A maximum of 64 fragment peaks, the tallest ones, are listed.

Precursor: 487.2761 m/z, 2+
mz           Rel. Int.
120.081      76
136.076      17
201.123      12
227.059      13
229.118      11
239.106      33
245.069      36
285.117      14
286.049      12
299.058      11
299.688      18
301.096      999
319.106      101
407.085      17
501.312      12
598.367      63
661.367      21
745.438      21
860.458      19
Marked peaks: y4 = 501.31, y5 = 598.37, y5^2+ = 299.69, y6 = 745.44, y7 = 860.46, b2 = 229.12, a2 = 201.12, F immonium = 120.08
Likeliest peptide: LDFPLNVR
Probability: 0.90
Theoretical neutral mass: 972.5393 Da
Intensity explained: 15%
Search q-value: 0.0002
From protein: Epithelial discoidin domain-containing receptor 1 (DDR1, Q08345)
Location: 638-645
Species: Homo sapiens
Neutral mass: 972.538 Da
Residues whose order the peaks leave open: L5-R8

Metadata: The specimen is from Homo sapiens. Experimental condition: strain: SMS-CTR; material: rhabdomyosarcoma cell line; genotype: HRAS Q61K mutant; extract: multiplexed kinase inhibitor bead enrichment. The peptides come from proteins digested with trypsin. MS/MS on Q Exactive HF, fragmentation by HCD.